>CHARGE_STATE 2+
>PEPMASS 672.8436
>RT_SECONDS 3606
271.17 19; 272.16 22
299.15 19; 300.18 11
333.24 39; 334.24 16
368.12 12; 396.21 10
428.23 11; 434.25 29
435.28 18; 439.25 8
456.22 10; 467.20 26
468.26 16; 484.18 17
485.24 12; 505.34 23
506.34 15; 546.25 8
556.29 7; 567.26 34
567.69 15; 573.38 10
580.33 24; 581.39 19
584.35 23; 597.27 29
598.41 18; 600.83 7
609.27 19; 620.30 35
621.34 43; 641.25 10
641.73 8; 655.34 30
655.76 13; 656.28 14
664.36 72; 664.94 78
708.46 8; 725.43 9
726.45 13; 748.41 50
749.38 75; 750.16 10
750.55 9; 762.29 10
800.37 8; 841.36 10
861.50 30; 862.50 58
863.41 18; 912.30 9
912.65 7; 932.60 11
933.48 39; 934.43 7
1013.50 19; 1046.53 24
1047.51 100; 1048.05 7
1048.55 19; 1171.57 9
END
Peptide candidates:
1. GAGINALQDATGTR (prob. 99%)
Precursor mass error: -5.0 ppm
Matched intensity: 29%
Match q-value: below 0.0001
Protein match: K Homology domain-containing protein (AB1Y20_010444, A0AB34IRI1)
Protein's organism: Prymnesium parvum
Observed mass: 1343.673 Da
Interpreted peaks: 271.17 a4; 299.15 b4; 333.24 y3; 396.21 b5-NH3; 434.25 y4; 456.22 a6; 467.20 b6-NH3; 484.18 b6; 505.34 y5; 580.33 b7-NH3 or y11^2; 597.27 b7; 620.30 y6; 708.46 b8-NH3; 725.43 b8; 748.41 y7; 861.50 y8; 932.60 y9; 1046.53 y10

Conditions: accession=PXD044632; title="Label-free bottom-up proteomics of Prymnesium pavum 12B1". The origin of the sample is Prymnesium parvum. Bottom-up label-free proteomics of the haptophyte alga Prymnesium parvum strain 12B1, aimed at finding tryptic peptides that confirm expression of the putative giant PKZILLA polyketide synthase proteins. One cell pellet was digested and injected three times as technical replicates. The sample: strain: 12B1; material: lyophilized cell pellet; extract: tryptic peptides (urea/SDS lysate). Peptides were generated by digestion with trypsin. Setup: Orbitrap Fusion, CID. Expect fragment mass errors of up to 0.5 m/z.